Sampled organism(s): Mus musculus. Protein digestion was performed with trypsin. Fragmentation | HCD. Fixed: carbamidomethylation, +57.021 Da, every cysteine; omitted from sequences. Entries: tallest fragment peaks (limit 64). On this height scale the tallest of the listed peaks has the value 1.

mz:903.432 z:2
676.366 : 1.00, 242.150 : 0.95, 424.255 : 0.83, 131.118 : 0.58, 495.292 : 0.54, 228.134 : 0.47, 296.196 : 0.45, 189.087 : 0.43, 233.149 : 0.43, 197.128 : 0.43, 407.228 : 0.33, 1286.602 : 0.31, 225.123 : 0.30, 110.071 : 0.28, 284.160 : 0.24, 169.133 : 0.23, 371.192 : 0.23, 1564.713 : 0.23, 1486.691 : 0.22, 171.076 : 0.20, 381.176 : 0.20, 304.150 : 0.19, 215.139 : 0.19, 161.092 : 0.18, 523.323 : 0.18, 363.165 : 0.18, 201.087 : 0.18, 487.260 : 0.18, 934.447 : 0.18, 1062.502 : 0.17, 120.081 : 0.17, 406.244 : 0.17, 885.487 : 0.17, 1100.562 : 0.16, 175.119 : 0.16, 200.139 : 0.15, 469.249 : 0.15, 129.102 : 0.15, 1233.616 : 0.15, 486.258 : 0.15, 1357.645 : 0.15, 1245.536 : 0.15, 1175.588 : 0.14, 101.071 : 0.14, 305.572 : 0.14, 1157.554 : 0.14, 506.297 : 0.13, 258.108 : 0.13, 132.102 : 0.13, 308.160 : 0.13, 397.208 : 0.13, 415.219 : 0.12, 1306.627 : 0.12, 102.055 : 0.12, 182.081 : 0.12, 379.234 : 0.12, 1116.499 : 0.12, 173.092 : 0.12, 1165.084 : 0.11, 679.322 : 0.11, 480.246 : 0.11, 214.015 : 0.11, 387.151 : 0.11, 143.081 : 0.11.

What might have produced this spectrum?
LQEEMLQREEAESTL, 99%

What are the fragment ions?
{"imm Q": 101.071, "imm E": 102.055, "y1": 132.102, "y2-H2O": 215.139, "b2-NH3": 225.123, "y2": 233.149, "b2": 242.150, "b3": 371.192, "QEE internal": 387.151, "b11^2": 679.322, "y8": 934.447, "y9": 1062.502, "b9": 1157.554, "y10": 1175.588, "b10": 1286.602, "y11": 1306.627, "b11": 1357.645, "b12": 1486.691, "y13": 1564.713}

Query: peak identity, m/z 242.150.
The signal at m/z 242.150 corresponds to b2, namely the first 2 residues (LQ), charge 1+.

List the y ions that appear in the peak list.
y1, y2, y8, y9, y10, y11 and y13.

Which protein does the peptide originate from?
Vimentin (Vim, P20152), residues 189 to 203.

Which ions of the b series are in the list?
b2, b3, b9, b10, b11 and b12.